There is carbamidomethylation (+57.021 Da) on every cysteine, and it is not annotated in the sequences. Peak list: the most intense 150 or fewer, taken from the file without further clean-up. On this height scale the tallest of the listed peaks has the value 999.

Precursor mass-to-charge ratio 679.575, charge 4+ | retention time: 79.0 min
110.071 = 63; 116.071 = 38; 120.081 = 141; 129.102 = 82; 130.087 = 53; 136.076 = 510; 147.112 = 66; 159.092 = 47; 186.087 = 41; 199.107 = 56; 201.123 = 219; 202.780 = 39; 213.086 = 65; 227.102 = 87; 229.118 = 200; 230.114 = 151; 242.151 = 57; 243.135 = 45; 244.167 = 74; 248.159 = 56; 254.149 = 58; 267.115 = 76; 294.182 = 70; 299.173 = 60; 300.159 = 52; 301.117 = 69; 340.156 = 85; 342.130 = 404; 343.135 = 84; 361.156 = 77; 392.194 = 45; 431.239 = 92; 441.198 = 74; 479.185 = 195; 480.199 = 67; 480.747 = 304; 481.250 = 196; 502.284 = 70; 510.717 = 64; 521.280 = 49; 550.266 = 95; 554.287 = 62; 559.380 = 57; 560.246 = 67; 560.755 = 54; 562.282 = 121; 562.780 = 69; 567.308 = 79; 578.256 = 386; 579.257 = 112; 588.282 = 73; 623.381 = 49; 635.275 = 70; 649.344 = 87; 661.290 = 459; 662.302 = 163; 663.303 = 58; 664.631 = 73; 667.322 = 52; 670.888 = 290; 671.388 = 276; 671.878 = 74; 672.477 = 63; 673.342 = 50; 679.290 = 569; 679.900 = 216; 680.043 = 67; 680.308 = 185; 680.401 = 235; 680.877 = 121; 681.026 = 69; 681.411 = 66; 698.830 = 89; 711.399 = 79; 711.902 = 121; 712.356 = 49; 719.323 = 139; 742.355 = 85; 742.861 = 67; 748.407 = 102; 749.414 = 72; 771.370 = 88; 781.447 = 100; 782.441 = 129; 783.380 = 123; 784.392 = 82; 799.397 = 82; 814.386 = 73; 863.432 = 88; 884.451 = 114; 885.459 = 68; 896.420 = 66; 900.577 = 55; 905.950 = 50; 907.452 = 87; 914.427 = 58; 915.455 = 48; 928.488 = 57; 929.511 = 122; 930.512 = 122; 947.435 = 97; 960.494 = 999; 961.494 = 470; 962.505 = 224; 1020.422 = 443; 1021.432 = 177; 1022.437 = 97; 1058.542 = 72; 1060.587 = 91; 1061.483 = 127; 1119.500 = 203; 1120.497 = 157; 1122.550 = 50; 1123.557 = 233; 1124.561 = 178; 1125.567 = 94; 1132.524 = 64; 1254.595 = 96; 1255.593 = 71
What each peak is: 147.112 y1, 294.182 y2, 431.239 y3, 502.284 y4, 649.344 y5, 748.407 y6, 863.432 y7, 960.494 y8, 480.747 y8^2, 1123.557 y9, 562.282 y9^2, 1254.595 y10, 698.830 y12^2, 742.355 y13^2, 905.950 y16^2, 479.185 b4, 578.256 b5, 340.156 b6^2, 1020.422 b9, 510.717 b9^2, 1119.500 b10, 560.246 b10^2, 129.102 y1-H2O, 130.087 y1-NH3, 661.290 b6-H2O, 199.107 internal-TP, 201.123 internal-VT, 213.086 internal-PD, 227.102 internal-PE, 229.118 internal-EV, 230.114 internal-SAA, 342.130 internal-PED, 361.156 internal-SAAM, 441.198 internal-PEDV, 667.322 internal-PDVFAH, 110.071 H immonium, 120.081 F immonium, 136.076 Y immonium, 343.135 internal-PED M+1, 481.250 y8^2 M+1, 562.780 y9^2 M+1, 579.257 b5 M+1, 742.861 y13^2 M+1, 749.414 y6 M+1, 961.494 y8 M+1, 962.505 y8 M+2, 1021.432 b9 M+1, 1022.437 b9 M+2, 1120.497 b10 M+1, 1124.561 y9 M+1, 1125.567 y9 M+2, 1255.593 y10 M+1
Shortlist:
1. [Delta:H(2)C(2)]-HGEEVTPEDVLSAAMYPDVFAHFK 75%
Measured neutral mass: 2714.271 Da

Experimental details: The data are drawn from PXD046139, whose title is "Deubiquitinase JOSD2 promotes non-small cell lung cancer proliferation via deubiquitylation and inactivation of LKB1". The sample analysed here came from Homo sapiens. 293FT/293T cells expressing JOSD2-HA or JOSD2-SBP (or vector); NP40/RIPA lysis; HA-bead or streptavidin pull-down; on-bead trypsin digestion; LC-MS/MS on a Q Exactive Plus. Experimental condition: material: cell lysate affinity pull-down. The proteins had been digested by trypsin. The spectra come from Q Exactive Plus, and fragmentation was by HCD.